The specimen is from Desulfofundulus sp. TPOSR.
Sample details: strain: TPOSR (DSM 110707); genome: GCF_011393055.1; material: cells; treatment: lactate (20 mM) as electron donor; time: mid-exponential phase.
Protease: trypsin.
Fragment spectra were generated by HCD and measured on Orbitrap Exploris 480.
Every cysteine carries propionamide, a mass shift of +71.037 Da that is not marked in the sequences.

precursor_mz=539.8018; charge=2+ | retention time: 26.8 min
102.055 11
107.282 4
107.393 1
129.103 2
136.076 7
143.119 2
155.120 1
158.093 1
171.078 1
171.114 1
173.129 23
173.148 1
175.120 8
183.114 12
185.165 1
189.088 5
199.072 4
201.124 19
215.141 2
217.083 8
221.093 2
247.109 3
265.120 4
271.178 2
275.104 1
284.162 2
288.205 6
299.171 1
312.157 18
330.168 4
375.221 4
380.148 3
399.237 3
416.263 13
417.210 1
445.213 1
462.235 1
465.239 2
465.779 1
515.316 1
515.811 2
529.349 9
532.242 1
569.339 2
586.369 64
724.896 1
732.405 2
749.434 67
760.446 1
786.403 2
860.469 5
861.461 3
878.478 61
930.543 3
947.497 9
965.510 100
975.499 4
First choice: ISEYGLQLR
Match confidence: 0.99
PTMs: none
Formula: C48H79N13O15
Calculated monoisotopic mass: 1077.5819 Da
Mass error: +6.7 ppm
Explained intensity: 91%
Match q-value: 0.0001
From protein: Small ribosomal subunit protein uS4 (rpsD, A0A1M6GAD1)
Location: 50-58
Residues whose order the peaks leave open: none
Ion assignments: 102.055: E immonium | 136.076: Y immonium | 143.119: int GL-CO | 158.093: y1-NH3 | 171.114: int GL | 173.129: a2 | 175.120: y1 | 183.114: b2-H2O | 189.088: int SE-CO | 199.072: int SE-H2O | 201.124: b2 | 217.083: int SE | 221.093: int YG | 271.178: y2-NH3 | 288.205: y2 | 299.171: int GLQ | 312.157: b3-H2O | 330.168: b3 | 375.221: y6(2+) | 380.148: int SEY | 399.237: y3-NH3 | 416.263: y3 | 462.235: int YGLQ | 529.349: y4 | 532.242: b5-H2O | 569.339: y5-NH3 | 586.369: y5 | 732.405: y6-NH3 | 749.434: y6 | 860.469: y7-H2O | 878.478: y7 | 947.497: y8-H2O | 965.510: y8